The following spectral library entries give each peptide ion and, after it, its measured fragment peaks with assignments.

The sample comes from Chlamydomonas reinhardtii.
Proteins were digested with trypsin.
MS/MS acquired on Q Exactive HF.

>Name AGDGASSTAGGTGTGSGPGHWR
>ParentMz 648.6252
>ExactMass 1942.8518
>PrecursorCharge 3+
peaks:
(136.078) 1
(155.081) 2 internal GP
(173.057) 2 internal GD
(175.119) 3 y1+
(178.054) 4
(198.088) 2
(210.025) 14
(216.098) 2 a3+
(230.078) 3 internal GDG
(240.098) 2
(242.114) 2 internal SGP
(244.093) 5 b3+
(255.109) 4
(258.108) 3
(270.109) 1
(273.119) 3 a4+
(283.104) 3 b4-H2O+
(301.114) 5 b4+
(326.147) 4
(327.131) 1
(329.145) 2
(344.156) 3 a5+
(353.108) 1
(361.199) 12 y2+
(370.132) 2
(372.152) 6 b5+
(398.701) 3 y7++
(427.199) 2 y8++
(441.174) 2 b6-H2O+
(454.195) 2
(461.206) 2
(490.237) 2
(498.259) 3 y3+
(506.243) 3 y10++
(544.285) 3
(548.269) 3
(555.278) 3 y4+
(556.758) 3 y11++
(585.274) 5 y12++
(595.775) 3
(604.784) 4 y13-H2O++
(613.787) 18 y13++
(622.296) 2
(630.766) 3
(640.300) 8 y14-H2O++
(652.333) 27 y5+
(690.809) 3
(700.309) 4
(702.391) 6
(709.354) 40 y6+
(725.335) 4
(743.353) 6 y16++
(773.426) 5
(787.354) 5
(796.381) 28 y7+
(830.447) 37
(853.404) 73 y8+
(929.507) 10
(954.454) 34 y9+
(1011.478) 76 y10+
(1112.519) 38 y11+
(1169.541) 33 y12+
(1226.564) 100 y13+
(1297.593) 28 y14+
Assignment confidence: 99%

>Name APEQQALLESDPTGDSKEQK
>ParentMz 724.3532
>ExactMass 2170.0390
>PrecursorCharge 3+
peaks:
(199.108) 3 internal PT
(210.026) 4
(227.103) 2 internal PE
(243.134) 3 internal LE
(258.145) 2 y2-NH3+
(275.171) 2 y2+
(311.135) 2
(313.164) 3
(355.162) 8 internal PEQ
(371.157) 3 internal DPTG
(426.195) 3 b4+
(439.194) 2
(456.222) 2
(474.239) 16
(483.222) 8 internal PEQQ
(486.245) 2 y9-H2O++
(495.250) 30 y9++
(504.268) 2
(517.225) 2
(532.309) 2 y4+
(537.228) 2 b5-NH3+
(552.762) 2 y10++
(554.259) 16 b5+
(580.276) 3
(586.287) 4 internal PTGDSK
(608.271) 4 b6-NH3+
(619.344) 17 y5+
(625.294) 23 b6+
(648.318) 7
(667.346) 12 internal PEQQAL
(672.319) 2
(693.360) 2
(697.315) 6
(710.381) 7 a7+
(715.326) 7
(721.354) 6 b7-NH3+
(734.366) 4 y6+
(738.379) 42 b7+
(749.376) 8
(780.421) 3
(791.391) 47 y7+
(801.348) 2
(818.375) 3
(831.377) 3
(834.436) 2 b8-NH3+
(843.385) 10
(851.467) 17 b8+
(861.399) 3
(867.412) 2
(874.424) 5 y8-H2O+
(892.435) 40 y8+
(902.411) 6
(929.459) 2
(947.468) 56
(959.446) 5
(971.477) 17 y9-H2O+
(980.505) 4 b9+
(989.491) 100 y9+
(1004.433) 3
(1104.507) 4 y10+
(1182.565) 9 b11+
(1191.541) 26 y11+
(1198.604) 30
(1302.586) 6 y12-H2O+
Assignment confidence: 99%

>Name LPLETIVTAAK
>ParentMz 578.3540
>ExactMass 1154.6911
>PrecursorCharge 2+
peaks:
(120.081) 1
(123.081) 4
(129.102) 3 y1-H2O+
(130.087) 2 y1-NH3+
(136.076) 2
(139.075) 1
(147.113) 2 y1+
(167.055) 6
(169.086) 1
(175.119) 3
(178.054) 5
(181.084) 2
(183.149) 13 a2+
(201.125) 1 y2-NH3+
(210.025) 15
(210.275) 1
(211.144) 8 b2+
(218.151) 2 y2+
(221.084) 1
(233.078) 17
(239.095) 10
(248.018) 1
(253.572) 1
(262.009) 2
(265.144) 2
(285.010) 8
(287.915) 2
(289.189) 3 y3+
(293.136) 4
(293.172) 2
(299.064) 13
(307.153) 4
(321.132) 3
(340.188) 4
(344.184) 2
(355.070) 27
(357.067) 2
(367.168) 22
(367.216) 4
(373.082) 4
(390.235) 10 y4+
(415.031) 3
(418.994) 11
(444.027) 5
(479.955) 3
(489.303) 5 y5+
(506.869) 4
(522.897) 51
(524.883) 69
(526.872) 21
(536.306) 5 b5-H2O+
(540.907) 100
(542.895) 49
(558.919) 15
(559.307) 18
(560.907) 16
(703.437) 8 y7+
(832.475) 52 y8+
(844.451) 9
(929.431) 9
(945.561) 20 y9+
Assignment confidence: 99%

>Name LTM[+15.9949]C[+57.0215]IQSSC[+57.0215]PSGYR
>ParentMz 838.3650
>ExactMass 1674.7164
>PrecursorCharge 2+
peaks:
(156.009) 1
(175.119) 2 y1+
(178.053) 2
(210.026) 8
(395.202) 1 y3+
(409.120) 1 internal TM[+15.9949]C[+57.0215]
(421.157) 2 internal M[+15.9949]C[+57.0215]I
(431.197) 3
(485.283) 3
(522.207) 2 b4+
(562.269) 2 y5-NH3+
(579.291) 11 y5+
(595.039) 40
(597.032) 9
(620.978) 2
(739.323) 5 y6+
(826.348) 15 y7+
(913.382) 56 y8+
(1023.424) 14 y9-H2O+
(1041.439) 100 y9+
(1154.531) 16 y10+
(1314.561) 30 y11+
Assignment confidence: 99%

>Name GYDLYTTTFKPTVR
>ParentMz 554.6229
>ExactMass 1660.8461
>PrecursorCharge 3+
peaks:
(120.081) 2 immonium F
(123.081) 4
(129.102) 5
(136.076) 26 immonium Y
(147.114) 1
(160.043) 2
(175.121) 3 y1+
(178.054) 4
(179.106) 1
(193.097) 30 a2+
(201.124) 9 internal TV
(210.025) 15
(221.093) 7 b2+
(223.095) 1
(229.119) 4 internal DL
(236.042) 9
(237.126) 5 internal YT-CO
(247.110) 1 internal YT-H2O
(249.159) 2
(253.143) 2
(265.117) 6 internal YT
(267.158) 4
(268.166) 2
(274.189) 1 y2+
(277.151) 1
(279.134) 6
(286.140) 1
(295.152) 2
(299.174) 1
(304.808) 1
(309.168) 4
(313.129) 2
(321.131) 6
(323.148) 9
(325.164) 5
(336.120) 14 b3+
(339.177) 5
(348.156) 2
(351.180) 2
(353.195) 4
(365.197) 27
(370.210) 2
(381.189) 3
(392.183) 5 internal YDL
(424.753) 3 y7++
(434.207) 2
(440.217) 2
(455.262) 3 y4-NH3+
(466.917) 3
(467.262) 4
(472.289) 46 y4+
(475.277) 8 y8++
(482.940) 12
(484.915) 8
(500.951) 7
(519.308) 3
(525.802) 14 y9++
(536.314) 10
(600.387) 26 y5+
(607.333) 10 y10++
(747.453) 56 y6+
(848.497) 67 y7+
(949.547) 75 y8+
(1050.592) 100 y9+
Assignment confidence: 99%